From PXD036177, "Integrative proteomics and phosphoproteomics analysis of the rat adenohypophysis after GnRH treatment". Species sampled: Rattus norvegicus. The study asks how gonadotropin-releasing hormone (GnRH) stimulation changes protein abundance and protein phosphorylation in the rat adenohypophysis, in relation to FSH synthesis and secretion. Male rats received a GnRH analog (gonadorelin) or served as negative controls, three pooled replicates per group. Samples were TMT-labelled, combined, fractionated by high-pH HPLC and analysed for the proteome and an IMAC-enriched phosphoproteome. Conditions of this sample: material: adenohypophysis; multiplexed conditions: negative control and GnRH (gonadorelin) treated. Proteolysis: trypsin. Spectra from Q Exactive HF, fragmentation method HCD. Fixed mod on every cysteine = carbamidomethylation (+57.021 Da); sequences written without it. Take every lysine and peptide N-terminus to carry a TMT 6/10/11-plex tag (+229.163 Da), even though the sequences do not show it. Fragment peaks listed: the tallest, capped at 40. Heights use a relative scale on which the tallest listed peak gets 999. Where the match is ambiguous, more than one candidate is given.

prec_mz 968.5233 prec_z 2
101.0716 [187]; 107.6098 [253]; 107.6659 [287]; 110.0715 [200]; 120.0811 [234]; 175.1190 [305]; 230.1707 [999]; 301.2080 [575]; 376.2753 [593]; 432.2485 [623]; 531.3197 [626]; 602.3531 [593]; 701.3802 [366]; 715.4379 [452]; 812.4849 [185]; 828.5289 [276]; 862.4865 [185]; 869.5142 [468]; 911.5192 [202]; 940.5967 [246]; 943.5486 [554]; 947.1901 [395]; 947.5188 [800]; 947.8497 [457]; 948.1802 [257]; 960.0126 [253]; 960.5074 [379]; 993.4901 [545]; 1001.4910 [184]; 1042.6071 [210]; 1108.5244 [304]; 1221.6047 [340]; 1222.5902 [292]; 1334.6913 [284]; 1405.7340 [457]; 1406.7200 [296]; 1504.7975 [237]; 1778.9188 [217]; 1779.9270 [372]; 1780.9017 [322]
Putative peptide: AMVALIDVFHQYSGR
Probability: 99%
Calculated mass: 1935.0239 Da; Precursor error: +4.2 ppm; Matched intensity: 58%; Bonds covered: 9 of 14; Protein match: Protein S100-B (S100b, P04631); Order taken from the database: F9-G14
Interpreted peaks:
101.0716 [187] imm Q; 107.6098 [253] ?; 107.6659 [287] ?; 110.0715 [200] imm H; 120.0811 [234] imm F; 175.1190 [305] y1; 230.1707 [999] cleaved tag; 301.2080 [575] b1; 376.2753 [593] ?; 432.2485 [623] b2; 531.3197 [626] b3; 602.3531 [593] b4; 701.3802 [366] ?; 715.4379 [452] b5; 812.4849 [185] ?; 828.5289 [276] b6; 862.4865 [185] ?; 869.5142 [468] ?; 911.5192 [202] ?; 940.5967 [246] ?; 943.5486 [554] b7; 947.1901 [395] ?; 947.5188 [800] ?; 947.8497 [457] ?; 948.1802 [257] ?; 960.0126 [253] parent-NH3++; 960.5074 [379] parent-NH3++ 13C; 993.4901 [545] y8; 1001.4910 [184] ?; 1042.6071 [210] b8; 1108.5244 [304] y9; 1221.6047 [340] y10; 1222.5902 [292] ?; 1334.6913 [284] y11; 1405.7340 [457] y12; 1406.7200 [296] ?; 1504.7975 [237] y13; 1778.9188 [217] ?; 1779.9270 [372] ?; 1780.9017 [322] ?